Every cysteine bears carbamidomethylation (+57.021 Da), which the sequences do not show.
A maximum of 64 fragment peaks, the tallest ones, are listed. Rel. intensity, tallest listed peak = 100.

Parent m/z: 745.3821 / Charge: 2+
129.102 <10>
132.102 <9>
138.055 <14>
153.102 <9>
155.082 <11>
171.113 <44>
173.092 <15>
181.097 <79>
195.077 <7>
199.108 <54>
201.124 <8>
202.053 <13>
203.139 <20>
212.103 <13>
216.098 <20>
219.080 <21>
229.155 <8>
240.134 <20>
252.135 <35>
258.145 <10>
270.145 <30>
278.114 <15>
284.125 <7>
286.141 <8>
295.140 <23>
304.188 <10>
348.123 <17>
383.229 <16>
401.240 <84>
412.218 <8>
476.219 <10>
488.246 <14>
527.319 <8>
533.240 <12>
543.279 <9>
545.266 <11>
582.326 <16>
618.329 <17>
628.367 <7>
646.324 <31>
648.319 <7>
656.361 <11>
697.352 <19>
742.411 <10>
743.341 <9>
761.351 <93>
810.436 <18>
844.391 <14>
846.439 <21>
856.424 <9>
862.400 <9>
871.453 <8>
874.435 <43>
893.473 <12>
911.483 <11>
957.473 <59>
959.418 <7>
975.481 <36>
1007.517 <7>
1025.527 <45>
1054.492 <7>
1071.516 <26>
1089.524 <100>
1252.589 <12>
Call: AM[Oxidation]EKGIDITNPTAL [0.99]
Modified residues: oxidation on M2
Chemical formula: C63H108N16O23S
Monoisotopic mass: 1488.7494 Da
Share of listed intensity explained: 83%
Source protein: Mortality factor related protein 1 (mrg-1, A7DTF0)
Residues: 237-250
Neutral mass: 1488.750 Da
Peptide ends: one end was not made by the enzyme
Order not shown by the fragments: A1-M2
Explained peaks: y1 132.10, b2-CH4SO 155.08, int. GI 171.11, int. TA 173.09, int. PT-H2O 181.10, int. PT 199.11, y2 203.14, int. NP 212.10, int. TN 216.10, b2 219.08, int. EK-H2O 240.13, int. PTA-H2O 252.14, int. EK 258.15, int. PTA 270.15, b3-CH4SO 284.13, int. GID 286.14, y3 304.19, b3 348.12, y4-H2O 383.23, y4 401.24, b4-CH4SO 412.22, b4 476.22, b9^2 488.25, b5 533.24, b10^2 545.27, b6-CH4SO 582.33, a6 618.33, b6 646.32, b7-CH4SO 697.35, b7-H2O 743.34, b7 761.35, b8-CH4SO 810.44, a8 846.44, b8-H2O 856.42, b8 874.44, b9-CH4SO 911.48, b9-H2O 957.47, b9 975.48, b10-CH4SO 1025.53, b10-H2O 1071.52, b10 1089.52

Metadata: The origin of the sample is Caenorhabditis elegans. Conditions of this sample: strain: syp-4::ha(ie29); gfp::cosa-1(meIs8); genotype: HA-tagged SYP-4, GFP-tagged COSA-1; material: meiotic nuclei from germline; time: young adult (48 hours after L1); medium: peptone-enriched nematode growth medium with E. coli OP50; treatment: bait: anti-HA antibody (SYP-4::HA); extract: anti-HA immunoprecipitation, in-gel digestion. The sample was digested using chymotrypsin.